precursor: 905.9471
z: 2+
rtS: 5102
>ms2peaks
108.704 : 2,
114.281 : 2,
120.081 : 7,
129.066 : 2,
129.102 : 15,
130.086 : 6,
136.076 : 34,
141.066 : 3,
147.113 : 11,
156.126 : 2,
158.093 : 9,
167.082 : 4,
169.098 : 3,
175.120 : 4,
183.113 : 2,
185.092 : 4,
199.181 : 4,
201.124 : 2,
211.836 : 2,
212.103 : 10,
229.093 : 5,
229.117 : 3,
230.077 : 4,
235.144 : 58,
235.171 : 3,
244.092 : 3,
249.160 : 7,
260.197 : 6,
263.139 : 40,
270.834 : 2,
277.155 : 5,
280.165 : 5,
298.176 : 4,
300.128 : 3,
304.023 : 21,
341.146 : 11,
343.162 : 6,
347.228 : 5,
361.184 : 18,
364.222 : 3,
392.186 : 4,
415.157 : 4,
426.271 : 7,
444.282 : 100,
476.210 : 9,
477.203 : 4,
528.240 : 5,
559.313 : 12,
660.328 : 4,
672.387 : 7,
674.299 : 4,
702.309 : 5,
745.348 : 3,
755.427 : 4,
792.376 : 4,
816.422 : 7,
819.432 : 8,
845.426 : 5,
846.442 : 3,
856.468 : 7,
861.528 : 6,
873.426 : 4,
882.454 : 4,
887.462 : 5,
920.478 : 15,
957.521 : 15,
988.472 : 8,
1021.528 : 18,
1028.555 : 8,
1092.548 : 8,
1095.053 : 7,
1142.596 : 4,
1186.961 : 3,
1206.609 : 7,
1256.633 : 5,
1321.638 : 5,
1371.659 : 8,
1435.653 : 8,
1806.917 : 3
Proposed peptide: VYLDNNATTM[Oxidation]LDPSIK
Reliability: almost certain, 99%
Modifications: oxidation on M10
Formula: C78H127N19O28S
Theoretical neutral mass: 1809.8819 Da
Precursor error: -1.2 ppm
Share of listed intensity explained: 66%
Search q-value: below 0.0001
From protein: cysteine desulfurase (nifS, A0AAI8QG93)
Residues whose order the peaks leave open: V1-Y2, D4-N5
Peak identities: 129.102 y1-H2O, 130.086 y1-NH3, 136.076 Imm-Y, 147.113 y1, 167.082 internal PS-H2O, 183.113 internal SI-H2O, 185.092 internal PS, 201.124 internal SI, 229.093 internal NN, 229.117 internal LD, 230.077 internal DN, 235.144 a2, 249.160 internal YL-CO, 260.197 y2, 263.139 b2, 277.155 internal YL, 280.165 internal PSI-H2O, 298.176 internal PSI, 300.128 internal NNA, 343.162 internal LDN, 347.228 y3, 415.157 internal DNNA, 426.271 y4-H2O, 444.282 y4, 477.203 internal TM[Oxidation]LD, 559.313 y5, 672.387 y6, 702.309 b6-NH3, 755.427 y7-CH4SO, 819.432 y7, 873.426 b8-H2O, 920.478 y8, 957.521 y9-CH4SO, 1021.528 y9, 1092.548 y10, 1206.609 y11, 1435.653 y13

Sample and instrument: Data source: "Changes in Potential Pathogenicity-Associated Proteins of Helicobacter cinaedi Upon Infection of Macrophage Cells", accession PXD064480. Biological source: Helicobacter cinaedi CCUG 18818 = ATCC BAA-847. Recorded for this sample: strain: ATCC BAA-847. The enzyme used for digestion was trypsin. The instrument used was Q Exactive HF.